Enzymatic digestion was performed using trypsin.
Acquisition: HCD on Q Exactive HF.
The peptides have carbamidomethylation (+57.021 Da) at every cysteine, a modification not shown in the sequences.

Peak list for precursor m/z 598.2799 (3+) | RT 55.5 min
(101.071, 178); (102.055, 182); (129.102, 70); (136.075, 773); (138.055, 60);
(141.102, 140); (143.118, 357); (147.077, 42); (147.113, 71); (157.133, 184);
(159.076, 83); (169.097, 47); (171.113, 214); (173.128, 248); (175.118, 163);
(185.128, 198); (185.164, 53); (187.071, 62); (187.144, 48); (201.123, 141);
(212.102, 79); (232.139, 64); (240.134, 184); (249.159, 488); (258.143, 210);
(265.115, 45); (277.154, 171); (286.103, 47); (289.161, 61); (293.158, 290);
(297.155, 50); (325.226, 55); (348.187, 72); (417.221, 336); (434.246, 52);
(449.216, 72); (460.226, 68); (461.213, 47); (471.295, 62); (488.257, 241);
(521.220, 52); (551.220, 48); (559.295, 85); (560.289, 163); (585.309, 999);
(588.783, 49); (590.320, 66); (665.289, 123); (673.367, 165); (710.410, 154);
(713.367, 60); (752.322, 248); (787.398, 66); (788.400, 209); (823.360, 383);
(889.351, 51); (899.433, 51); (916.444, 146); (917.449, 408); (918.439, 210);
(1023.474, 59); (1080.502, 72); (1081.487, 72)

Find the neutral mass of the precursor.
Computed: 1791.818 Da. Method: (m/z − 1.00728) × 3.

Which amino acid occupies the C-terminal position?
It is arginine (R).

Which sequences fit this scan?
LAYCGVETGEQPAGAGGR
Confidence: 99%

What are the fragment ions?
  175.118 y1
  232.139 y2
  289.161 y3
  417.221 y5
  488.257 y6
  585.309 y7
  293.158 y7++
  713.367 y8
  899.433 y10
  185.128 b2
  348.187 b3
  157.133 a2
  297.155 internal QPA
  101.071 Imm-Q
  102.055 Imm-E
  136.075 Imm-Y

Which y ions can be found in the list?
y1, y2, y3, y5, y6, y7, y8 and y10.

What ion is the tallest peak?
Identity of m/z 585.309: y7 - the last 7 residues (PAGAGGR), charge 1+.

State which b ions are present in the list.
b2 and b3.

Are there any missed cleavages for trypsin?
None present.